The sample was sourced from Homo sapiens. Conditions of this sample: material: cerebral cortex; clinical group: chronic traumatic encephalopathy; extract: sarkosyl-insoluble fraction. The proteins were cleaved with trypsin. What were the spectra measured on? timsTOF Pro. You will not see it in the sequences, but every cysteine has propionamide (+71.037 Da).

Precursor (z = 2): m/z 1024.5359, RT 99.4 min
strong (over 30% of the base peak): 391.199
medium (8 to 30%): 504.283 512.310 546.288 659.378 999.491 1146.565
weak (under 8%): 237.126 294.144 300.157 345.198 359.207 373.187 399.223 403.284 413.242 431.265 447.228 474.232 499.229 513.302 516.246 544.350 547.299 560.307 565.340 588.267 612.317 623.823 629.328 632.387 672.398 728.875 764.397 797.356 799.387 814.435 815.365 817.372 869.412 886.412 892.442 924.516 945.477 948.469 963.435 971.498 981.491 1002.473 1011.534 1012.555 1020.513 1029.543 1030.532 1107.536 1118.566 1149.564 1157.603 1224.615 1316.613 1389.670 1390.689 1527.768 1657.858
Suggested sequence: VLDALFPCVQGGTTAIPGAF (confident)
PTMs: only the fixed ones | Theoretical neutral mass: 2047.0448 Da | Precursor neutral mass: 2047.057 Da | Peptide ends: one end was not made by the enzyme | Order not shown by the fragments: V1-A4, P7-C8, G11-A15, A19-F20
Identified fragments: 237.13 [y2], 294.14 [y3], 391.20 [y4], 504.28 [y5], 1118.57 [y12], 1389.67 [y14], 399.22 [b4], 512.31 [b5], 659.38 [b6], 1029.54 [b9], 1157.60 [b10], 1657.86 [b16], 373.19 [y4-H2O], 1002.47 [y11-NH3], 1011.53 [b9-H2O], 1527.77 [b15-NH3], 300.16 [internal LDA], 413.24 [internal LDAL]